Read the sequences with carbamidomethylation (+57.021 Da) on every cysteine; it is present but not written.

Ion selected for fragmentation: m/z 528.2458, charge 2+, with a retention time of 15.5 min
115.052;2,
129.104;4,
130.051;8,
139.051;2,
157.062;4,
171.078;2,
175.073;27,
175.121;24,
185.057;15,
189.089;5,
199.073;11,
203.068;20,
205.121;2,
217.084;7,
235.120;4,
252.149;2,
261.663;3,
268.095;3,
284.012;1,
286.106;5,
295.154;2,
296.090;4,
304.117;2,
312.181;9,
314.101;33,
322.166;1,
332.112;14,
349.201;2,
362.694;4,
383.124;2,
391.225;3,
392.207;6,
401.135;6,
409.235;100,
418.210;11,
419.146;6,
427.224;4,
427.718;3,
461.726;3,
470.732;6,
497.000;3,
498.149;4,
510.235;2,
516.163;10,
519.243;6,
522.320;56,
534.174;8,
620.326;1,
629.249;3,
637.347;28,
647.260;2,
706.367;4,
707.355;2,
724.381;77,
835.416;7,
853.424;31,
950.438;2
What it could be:
- DSESDLPHR (99%)
Modifications: none; Formula: C42H66N14O18; Monoisotopic mass: 1054.4680 Da; Precursor mass error: +8.6 ppm; Bond coverage: 8 of 8; From protein: LIM and calponin homology domains-containing protein 1 (LIMCH1, Q9UPQ0); Protein positions: 232-240; Organism: Homo sapiens; Measured neutral mass: 1054.477 Da
Fragment ions:
115.052;2 ?,
129.104;4 ?,
130.051;8 ?,
139.051;2 ?,
157.062;4 ?,
171.078;2 ?,
175.073;27 a2,
175.121;24 y1,
185.057;15 b2-H2O,
189.089;5 SE-CO internal,
199.073;11 SE-H2O internal,
203.068;20 b2,
205.121;2 ?,
217.084;7 SE internal,
235.120;4 PH internal,
252.149;2 ?,
261.663;3 y4++,
268.095;3 ?,
284.012;1 ?,
286.106;5 ?,
295.154;2 y2-NH3,
296.090;4 ?,
304.117;2 a3,
312.181;9 y2,
314.101;33 b3-H2O,
322.166;1 ?,
332.112;14 b3,
349.201;2 ?,
362.694;4 y6++,
383.124;2 ?,
391.225;3 y3-H2O,
392.207;6 y3-NH3,
401.135;6 b4-H2O,
409.235;100 y3,
418.210;11 y7-H2O++,
419.146;6 b4,
427.224;4 ?,
427.718;3 ?,
461.726;3 y8-H2O++,
470.732;6 y8++,
497.000;3 ?,
498.149;4 ?,
510.235;2 ?,
516.163;10 b5-H2O,
519.243;6 prec-H2O++,
522.320;56 y4,
534.174;8 b5,
620.326;1 y5-NH3,
629.249;3 b6-H2O,
637.347;28 y5,
647.260;2 b6,
706.367;4 y6-H2O,
707.355;2 y6-NH3,
724.381;77 y6,
835.416;7 y7-H2O,
853.424;31 y7,
950.438;2 ?

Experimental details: The sample was sourced from Homo sapiens. Acquired with HCD fragmentation.